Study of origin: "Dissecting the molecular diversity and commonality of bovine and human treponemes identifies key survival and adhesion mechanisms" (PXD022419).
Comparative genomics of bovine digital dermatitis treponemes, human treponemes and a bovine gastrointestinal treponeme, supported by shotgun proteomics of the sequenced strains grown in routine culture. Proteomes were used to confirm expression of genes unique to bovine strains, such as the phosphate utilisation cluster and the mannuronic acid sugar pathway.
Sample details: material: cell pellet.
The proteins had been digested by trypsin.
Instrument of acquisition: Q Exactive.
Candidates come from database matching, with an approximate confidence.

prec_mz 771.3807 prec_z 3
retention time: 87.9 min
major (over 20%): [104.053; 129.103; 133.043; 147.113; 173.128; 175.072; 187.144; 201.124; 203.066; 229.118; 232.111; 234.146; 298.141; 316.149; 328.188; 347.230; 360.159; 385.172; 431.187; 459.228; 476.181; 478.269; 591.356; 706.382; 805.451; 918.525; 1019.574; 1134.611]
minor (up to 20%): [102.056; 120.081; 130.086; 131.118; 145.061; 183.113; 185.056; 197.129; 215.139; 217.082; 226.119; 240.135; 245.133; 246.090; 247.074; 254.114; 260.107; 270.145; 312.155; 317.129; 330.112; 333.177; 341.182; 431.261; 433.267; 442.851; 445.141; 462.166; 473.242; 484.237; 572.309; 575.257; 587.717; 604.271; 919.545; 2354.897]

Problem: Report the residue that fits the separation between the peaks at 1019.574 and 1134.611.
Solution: Subtraction gives 115.037, which matches the residue mass of aspartate (D) (115.027).

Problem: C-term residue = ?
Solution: Lysine, K.

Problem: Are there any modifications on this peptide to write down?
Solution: Yes, carbamidomethylation on C4.

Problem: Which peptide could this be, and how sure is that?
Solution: DSLC(+57.02)VGSITNMDTIVDLMISK
Confidence: 0.99
Could also be: none close

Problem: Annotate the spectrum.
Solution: 147.113 y1 | 234.146 y2 | 347.230 y3 | 478.269 y4 | 591.356 y5 | 706.382 y6 | 805.451 y7 | 918.525 y8 | 1019.574 y9 | 1134.611 y10 | 203.066 b2 | 316.149 b3 | 476.181 b4 | 575.257 b5 | 129.103 y1-H2O | 130.086 y1-NH3 | 185.056 b2-H2O | 298.141 b3-H2O | 175.072 a2 | 145.061 int GS | 173.128 int SL-CO | 183.113 int SL-H2O | 187.144 int IT-CO | 197.129 int IT-H2O | 201.124 int SL | 215.139 int IT | 217.082 int DT | 229.118 int DL | 232.111 int C(+57.02)V-CO | 245.133 int LM | 246.090 int NM | 247.074 int MD | 260.107 int C(+57.02)V | 317.129 int C(+57.02)VG | 328.188 int IVD | 360.159 int DLM | 459.228 int VDLM | 462.166 int TNMD | 473.242 int DLMI | 104.053 immonium M | 133.043 immonium C(cam)